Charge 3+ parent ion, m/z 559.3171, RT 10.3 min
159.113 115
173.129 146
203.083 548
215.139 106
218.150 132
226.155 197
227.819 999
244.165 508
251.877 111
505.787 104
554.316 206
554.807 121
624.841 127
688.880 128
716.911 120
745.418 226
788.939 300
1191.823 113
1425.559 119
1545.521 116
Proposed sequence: VSLKDRVLSGEFTPK [90%]
Formula: C75H126N20O23
Theoretical neutral mass: 1674.9305 Da
Bonds covered: 4 of 14
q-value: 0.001
Residues the ladder does not order: K4-T13, P14-K15
Peak assignments:
| m/z | ion |
|---|---|
| 244.165 | y2 |
| 788.939 | y14^2 |
| 745.418 | y13^2 |
| 226.155 | y2-H2O |
| 688.880 | y12^2 |
| 159.113 | a2 |

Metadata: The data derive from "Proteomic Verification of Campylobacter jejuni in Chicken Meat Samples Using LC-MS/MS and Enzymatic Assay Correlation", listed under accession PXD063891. The sample material stems from Campylobacter jejuni. The protease here was trypsin. Spectra were acquired on Orbitrap Exploris 240.